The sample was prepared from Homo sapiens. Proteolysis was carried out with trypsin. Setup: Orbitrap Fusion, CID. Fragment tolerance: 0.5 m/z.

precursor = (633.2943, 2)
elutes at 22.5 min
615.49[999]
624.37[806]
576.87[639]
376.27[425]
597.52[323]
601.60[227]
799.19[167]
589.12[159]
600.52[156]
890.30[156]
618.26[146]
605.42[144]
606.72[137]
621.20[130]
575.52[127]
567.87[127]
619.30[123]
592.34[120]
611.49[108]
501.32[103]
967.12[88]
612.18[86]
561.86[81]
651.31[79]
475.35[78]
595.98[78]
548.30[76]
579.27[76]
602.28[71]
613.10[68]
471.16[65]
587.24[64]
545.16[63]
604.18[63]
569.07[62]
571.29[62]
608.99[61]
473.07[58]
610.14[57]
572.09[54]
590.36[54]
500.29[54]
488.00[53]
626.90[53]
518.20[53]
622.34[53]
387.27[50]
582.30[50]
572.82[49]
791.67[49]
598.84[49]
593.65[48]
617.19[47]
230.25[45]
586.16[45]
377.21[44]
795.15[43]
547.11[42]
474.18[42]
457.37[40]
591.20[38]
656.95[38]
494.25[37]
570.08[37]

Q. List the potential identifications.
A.
1) [Acetyl]-AGQGDC[Carbamidomethyl]C[Carbamidomethyl]VK[TMT6plex] (99%)

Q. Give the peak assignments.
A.
* 376.27 = y1
* 475.35 = y2
* 576.87 = y8^2
* 471.16 = b5
* 890.30 = b8
* 457.37 = y2-18
* 618.26 = y3-17
* 567.87 = y8-18^2
* 624.37 = precursor-18^2
* 377.21 = y1 iso1

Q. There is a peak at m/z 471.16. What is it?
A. At m/z 471.16 the ion is b5, which denotes the first 5 residues (AGQGD), charge 1+.